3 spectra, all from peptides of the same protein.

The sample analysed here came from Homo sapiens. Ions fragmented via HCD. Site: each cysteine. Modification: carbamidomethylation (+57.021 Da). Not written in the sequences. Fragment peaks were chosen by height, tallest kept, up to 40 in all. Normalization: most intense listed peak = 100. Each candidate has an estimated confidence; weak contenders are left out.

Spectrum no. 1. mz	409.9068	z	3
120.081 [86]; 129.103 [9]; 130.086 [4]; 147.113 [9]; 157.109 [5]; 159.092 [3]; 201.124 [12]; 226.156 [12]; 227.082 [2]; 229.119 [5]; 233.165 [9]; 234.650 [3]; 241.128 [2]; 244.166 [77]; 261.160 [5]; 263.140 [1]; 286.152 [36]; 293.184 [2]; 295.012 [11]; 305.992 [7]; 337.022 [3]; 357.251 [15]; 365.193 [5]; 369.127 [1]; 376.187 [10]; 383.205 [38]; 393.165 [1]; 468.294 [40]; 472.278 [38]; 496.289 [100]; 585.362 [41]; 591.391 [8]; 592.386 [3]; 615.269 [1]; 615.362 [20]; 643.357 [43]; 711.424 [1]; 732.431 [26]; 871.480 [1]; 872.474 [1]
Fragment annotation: y1 147.113 | y2 244.166 | y3 357.251 | y4 472.278 | y5 585.362 | y5 2+ 293.184 | y6 732.431 | b2 286.152 | b3 383.205 | b4 496.289 | b5 643.357 | y1-H2O 129.103 | y1-NH3 130.086 | y2-H2O 226.156 | b3-H2O 365.193 | a4 468.294 | a5 615.362 | internal LD-CO 201.124 | internal LD 229.119 | internal LF-CO 233.165 | internal LF 261.160 | internal FLD 376.187 | Imm-F 120.081
Match: REPLFLDLPK, probability 99%

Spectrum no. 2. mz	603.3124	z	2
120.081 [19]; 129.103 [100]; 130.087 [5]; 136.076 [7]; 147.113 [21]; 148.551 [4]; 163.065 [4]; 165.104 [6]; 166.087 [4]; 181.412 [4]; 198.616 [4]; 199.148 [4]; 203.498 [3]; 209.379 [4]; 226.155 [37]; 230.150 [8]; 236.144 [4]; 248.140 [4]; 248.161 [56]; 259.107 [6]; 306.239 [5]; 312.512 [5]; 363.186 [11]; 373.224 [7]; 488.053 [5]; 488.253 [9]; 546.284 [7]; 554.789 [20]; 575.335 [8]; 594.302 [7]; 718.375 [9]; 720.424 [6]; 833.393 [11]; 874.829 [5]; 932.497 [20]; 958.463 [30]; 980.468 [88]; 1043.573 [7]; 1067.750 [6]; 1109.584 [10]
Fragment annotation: y1 147.113 | y2 248.161 | y3 363.186 | y6 718.375 | y7 833.393 | y8 980.468 | y9 2+ 554.789 | b2 226.155 | b3 373.224 | b4 488.253 | b8 958.463 | y1-H2O 129.103 | y1-NH3 130.087 | y2-H2O 230.150 | precursor-H2O 2+ 594.302 | Imm-F 120.081
Match: PKFDQNLDTK, probability 99%

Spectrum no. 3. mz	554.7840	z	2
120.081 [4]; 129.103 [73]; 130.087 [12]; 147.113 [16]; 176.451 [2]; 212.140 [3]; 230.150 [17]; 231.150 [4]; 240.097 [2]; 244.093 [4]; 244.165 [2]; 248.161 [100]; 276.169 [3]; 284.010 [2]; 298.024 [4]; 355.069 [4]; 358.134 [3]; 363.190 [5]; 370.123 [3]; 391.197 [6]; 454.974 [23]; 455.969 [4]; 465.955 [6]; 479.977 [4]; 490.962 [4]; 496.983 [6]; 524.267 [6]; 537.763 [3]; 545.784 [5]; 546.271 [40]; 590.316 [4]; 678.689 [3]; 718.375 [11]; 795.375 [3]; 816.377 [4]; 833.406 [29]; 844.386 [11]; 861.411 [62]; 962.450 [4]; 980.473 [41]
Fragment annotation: y1 147.113 | y2 248.161 | y3 363.190 | y5 590.316 | y6 718.375 | y7 833.406 | y8 980.473 | b2 276.169 | b3 391.197 | b7 861.411 | b8 962.450 | y1-H2O 129.103 | y1-NH3 130.087 | y2-H2O 230.150 | y7-NH3 816.377 | b7-NH3 844.386 | precursor-H2O 2+ 545.784 | precursor-NH3 2+ 546.271 | internal DQ 244.093 | internal DQN 358.134 | Imm-F 120.081
Match: KFDQNLDTK, probability 99%

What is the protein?
Cathepsin L2 (CTSV, O60911).

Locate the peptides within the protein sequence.
PKFDQNLDTK (19-28), KFDQNLDTK (20-28), REPLFLDLPK (107-116).

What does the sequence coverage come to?
They cover 6% of the protein, 20 of its 334 residues.